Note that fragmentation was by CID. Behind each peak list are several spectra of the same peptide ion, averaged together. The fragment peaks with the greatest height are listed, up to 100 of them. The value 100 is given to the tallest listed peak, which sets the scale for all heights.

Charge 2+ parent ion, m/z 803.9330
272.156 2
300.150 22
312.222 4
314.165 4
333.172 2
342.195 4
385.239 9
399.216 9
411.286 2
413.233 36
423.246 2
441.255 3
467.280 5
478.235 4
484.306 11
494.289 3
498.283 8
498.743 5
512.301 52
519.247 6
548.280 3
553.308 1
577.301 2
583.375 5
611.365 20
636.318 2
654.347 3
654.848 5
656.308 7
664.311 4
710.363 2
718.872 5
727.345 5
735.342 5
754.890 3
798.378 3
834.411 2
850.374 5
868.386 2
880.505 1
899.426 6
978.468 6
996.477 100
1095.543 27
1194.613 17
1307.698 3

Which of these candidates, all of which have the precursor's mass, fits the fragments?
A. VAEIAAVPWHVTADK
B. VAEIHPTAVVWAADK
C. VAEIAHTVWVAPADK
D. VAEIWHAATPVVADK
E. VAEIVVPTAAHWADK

VAEIVVPTAAHWADK, option E.

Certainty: 0.99
Assigned peaks: 996.477 [y9], 512.301 [b5], 413.233 [b4], 1095.543 [y10], 300.150 [b3], 611.365 [b6], 1194.613 [y11], 484.306 [a5], 385.239 [a4], 656.308 [y5], 899.426 [y8], 978.468 [y9-18], 519.247 [y4], 727.345 [y6], 498.743 [y9^2], 718.872 [y13^2], 654.848 [y12^2 M+1], 583.375 [a6], 342.195 [int. EIV], 314.165 [int. AEI], 312.222 [int. IVV], 478.235 [int. PTAAH], 664.311 [int. PTAAHW], 654.347 [y12^2], 494.289 [b5-18], 798.378 [y7], 548.280 [y10^2], 1307.698 [y12], 710.363 [y13-17^2], 333.172 [y3], 272.156 [a3], 880.505 [b9]